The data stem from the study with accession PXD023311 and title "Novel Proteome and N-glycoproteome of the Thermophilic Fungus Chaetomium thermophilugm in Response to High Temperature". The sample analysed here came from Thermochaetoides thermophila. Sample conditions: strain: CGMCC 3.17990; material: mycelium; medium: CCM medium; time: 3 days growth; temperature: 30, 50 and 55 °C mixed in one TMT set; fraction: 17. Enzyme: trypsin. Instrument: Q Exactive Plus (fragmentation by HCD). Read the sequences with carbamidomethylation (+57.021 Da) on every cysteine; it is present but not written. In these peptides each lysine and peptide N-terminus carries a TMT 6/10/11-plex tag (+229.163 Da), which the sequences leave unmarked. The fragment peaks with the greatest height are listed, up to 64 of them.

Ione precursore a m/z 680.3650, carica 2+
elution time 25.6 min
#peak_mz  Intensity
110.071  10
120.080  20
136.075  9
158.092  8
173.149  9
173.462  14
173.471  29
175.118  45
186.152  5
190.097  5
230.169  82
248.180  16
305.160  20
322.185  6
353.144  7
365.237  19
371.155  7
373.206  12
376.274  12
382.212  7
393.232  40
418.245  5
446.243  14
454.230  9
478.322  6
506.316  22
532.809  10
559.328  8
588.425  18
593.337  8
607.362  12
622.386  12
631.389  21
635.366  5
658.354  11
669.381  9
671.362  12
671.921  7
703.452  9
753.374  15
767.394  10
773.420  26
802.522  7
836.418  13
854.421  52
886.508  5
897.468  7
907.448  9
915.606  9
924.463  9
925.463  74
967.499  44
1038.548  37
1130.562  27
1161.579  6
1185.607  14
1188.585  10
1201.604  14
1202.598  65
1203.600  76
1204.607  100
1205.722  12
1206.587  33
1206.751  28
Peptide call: YLTCSAIFR - almost certain
Mods: only the fixed ones; Formula: C59[13C]4H99N14[15N]O16S; Cleavages seen: 8 of 8; Protein: Tubulin beta chain (CTHT_0041050, G0SA54); Taxon: Chaetomium thermophilum; Neutral mass: 1358.715 Da
Assigned peaks:
ion	m/z
imm(F)	120.080
imm(Y)	136.075
y1-NH3	158.092
y1	175.118
intact tag	230.169
y2-NH3	305.160
y2	322.185
a1	365.237
b1	393.232
y3-NH3	418.245
a2	478.322
b2	506.316
y5	593.337
b3	607.362
precursor-H2O++	671.362
y6	753.374
b4	767.394
b5-H2O	836.418
b5	854.421
a6	897.468
b6-H2O	907.448
b6	925.463
y8	967.499
b7	1038.548
b8	1185.607